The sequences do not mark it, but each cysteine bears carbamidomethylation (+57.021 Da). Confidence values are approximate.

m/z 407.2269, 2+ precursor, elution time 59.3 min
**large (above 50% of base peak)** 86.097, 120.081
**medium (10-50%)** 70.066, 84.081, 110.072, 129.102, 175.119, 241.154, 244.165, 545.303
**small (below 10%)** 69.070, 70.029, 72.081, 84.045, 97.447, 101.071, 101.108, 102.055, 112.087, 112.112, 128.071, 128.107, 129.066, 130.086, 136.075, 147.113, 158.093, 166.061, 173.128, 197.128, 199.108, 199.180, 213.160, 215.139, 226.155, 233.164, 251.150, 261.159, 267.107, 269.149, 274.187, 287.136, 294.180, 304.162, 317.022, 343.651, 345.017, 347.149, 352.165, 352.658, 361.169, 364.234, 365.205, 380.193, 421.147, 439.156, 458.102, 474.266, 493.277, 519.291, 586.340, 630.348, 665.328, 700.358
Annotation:
ion	m/z
y(1)+ +R	175.119
y(2)+ +E	304.162
y(4)+ +GI	474.266
y(5)+ +A	545.303
b(2)+ +(+26.02)-IE	269.149
y(1)-NH3+	158.093
y(2)-NH3+	287.136
a(1)+	112.112
a(2)+	241.154
immonium E-H2O	84.045
immonium L/I	86.097
immonium E	102.055
immonium R-NH3	112.087
Best hit: (+26.02)-IEAGIER - possible
Neutral mass: 812.439 Da

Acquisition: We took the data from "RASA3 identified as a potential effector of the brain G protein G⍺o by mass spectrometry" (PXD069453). The biological material was derived from Mus musculus. Enzyme: trypsin. Spectra were acquired by HCD fragmentation; the instrument was Q Exactive Plus.